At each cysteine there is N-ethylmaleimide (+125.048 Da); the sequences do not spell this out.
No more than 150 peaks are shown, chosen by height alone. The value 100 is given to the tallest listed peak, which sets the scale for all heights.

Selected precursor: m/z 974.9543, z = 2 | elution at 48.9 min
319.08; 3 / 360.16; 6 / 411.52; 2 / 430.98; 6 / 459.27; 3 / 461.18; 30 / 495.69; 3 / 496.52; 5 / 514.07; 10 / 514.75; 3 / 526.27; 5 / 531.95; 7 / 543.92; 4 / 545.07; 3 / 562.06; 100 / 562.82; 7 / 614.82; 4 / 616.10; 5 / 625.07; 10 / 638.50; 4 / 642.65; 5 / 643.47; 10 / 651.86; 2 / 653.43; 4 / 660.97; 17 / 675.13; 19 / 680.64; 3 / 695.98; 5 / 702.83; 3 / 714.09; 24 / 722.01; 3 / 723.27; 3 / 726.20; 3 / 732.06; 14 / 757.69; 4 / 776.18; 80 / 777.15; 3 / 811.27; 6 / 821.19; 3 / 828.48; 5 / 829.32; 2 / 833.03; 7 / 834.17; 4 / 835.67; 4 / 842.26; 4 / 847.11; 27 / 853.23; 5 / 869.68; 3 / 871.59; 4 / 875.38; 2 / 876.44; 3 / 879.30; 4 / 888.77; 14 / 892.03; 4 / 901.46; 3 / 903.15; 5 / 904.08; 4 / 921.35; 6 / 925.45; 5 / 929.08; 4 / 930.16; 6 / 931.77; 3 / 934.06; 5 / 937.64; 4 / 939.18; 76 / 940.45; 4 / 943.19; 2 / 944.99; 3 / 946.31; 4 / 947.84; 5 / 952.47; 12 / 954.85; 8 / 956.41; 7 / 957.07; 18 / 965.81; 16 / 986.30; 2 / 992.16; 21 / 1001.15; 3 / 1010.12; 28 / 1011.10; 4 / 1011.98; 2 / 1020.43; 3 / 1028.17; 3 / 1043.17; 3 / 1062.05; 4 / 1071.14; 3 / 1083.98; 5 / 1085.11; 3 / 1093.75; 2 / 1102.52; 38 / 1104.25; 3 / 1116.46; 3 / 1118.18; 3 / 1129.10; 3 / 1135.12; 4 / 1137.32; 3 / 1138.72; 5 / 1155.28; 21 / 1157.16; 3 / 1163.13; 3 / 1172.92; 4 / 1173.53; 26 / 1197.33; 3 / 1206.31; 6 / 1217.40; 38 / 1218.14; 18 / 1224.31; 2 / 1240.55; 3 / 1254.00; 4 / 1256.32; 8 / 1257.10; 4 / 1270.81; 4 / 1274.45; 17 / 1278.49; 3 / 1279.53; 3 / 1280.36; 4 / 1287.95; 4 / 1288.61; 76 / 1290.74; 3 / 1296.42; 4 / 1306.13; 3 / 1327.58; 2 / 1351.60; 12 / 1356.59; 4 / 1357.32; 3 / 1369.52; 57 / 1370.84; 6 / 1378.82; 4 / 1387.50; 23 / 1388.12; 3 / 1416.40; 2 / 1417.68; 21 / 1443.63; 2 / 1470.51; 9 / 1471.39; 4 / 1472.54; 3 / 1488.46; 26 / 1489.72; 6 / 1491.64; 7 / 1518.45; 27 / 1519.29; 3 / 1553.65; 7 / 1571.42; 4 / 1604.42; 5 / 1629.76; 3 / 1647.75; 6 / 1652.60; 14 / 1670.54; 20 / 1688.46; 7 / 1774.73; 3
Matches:
1. TAEETEADYYTITTVNK [confident]
Modified residues: none | Formula: C84H129N19O34 | Calculated monoisotopic mass: 1947.8949 Da | Error: -0.5 ppm | Backbone bonds with an ion: 13 of 16
Fragment matches: 360.16 is y3; 430.98 is b4; 461.18 is y4; 514.07 is b5-H2O; 531.95 is b5; 562.06 is y5; 660.97 is b6; 675.13 is y6; 714.09 is b7-H2O; 732.06 is b7; 776.18 is y7; 777.15 is y7+i; 847.11 is b8; 888.77 is y15²⁺; 921.35 is y8-H2O; 939.18 is y8; 965.81 is precursor-H2O²⁺; 992.16 is b9-H2O; 1010.12 is b9; 1011.10 is b9+i; 1102.52 is y9; 1155.28 is b10-H2O; 1217.40 is y10; 1256.32 is b11-H2O; 1274.45 is b11; 1288.61 is y11; 1369.52 is b12-H2O; 1387.50 is b12; 1417.68 is y12; 1470.51 is b13-H2O; 1471.39 is b13-H2O+i; 1488.46 is b13; 1518.45 is y13; 1519.29 is y13+i; 1571.42 is b14-H2O; 1670.54 is b15-H2O; 1688.46 is b15

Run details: Proteins were digested with trypsin. Precursors were fragmented using CID; instrument: Orbitrap Fusion Lumos. Expect fragment mass errors of up to 0.5 m/z.